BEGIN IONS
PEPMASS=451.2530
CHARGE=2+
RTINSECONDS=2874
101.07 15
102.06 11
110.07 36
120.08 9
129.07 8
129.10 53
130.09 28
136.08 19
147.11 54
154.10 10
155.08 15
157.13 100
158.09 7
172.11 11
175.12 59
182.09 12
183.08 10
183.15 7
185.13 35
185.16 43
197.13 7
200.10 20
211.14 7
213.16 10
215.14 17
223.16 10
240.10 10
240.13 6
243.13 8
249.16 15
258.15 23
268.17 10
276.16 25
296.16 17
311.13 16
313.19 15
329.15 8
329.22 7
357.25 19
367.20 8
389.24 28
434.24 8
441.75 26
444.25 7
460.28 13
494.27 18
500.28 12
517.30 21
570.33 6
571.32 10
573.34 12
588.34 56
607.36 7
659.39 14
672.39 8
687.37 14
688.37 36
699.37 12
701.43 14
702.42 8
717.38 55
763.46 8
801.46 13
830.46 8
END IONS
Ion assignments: y1 at 147.11, y2 at 276.16, y3 at 389.24, y4 at 460.28, y5 at 588.34, y6 at 717.38, y7 at 830.46, b2 at 185.13, y1-18 at 129.10, y1-17 at 130.09, y2-18 at 258.15, y5-18 at 570.33, y6-18 at 699.37, b3-18 at 296.16, a2 at 157.13, int(EQA-18) at 311.13, int(QAL) at 313.19, int(EQA) at 329.15, imm Q at 101.07, imm E at 102.06
Sequences that fit:
  ALEQALEK (0.99)
PTMs: none; Error: -0.2 ppm; Matched intensity: 48%; Backbone bonds with an ion: 7 of 7; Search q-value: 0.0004; Protein: Aminopeptidase N (Anpep, P97449); Organism: Mus musculus

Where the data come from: Sample origin: Mus musculus. Protease for the digest: trypsin.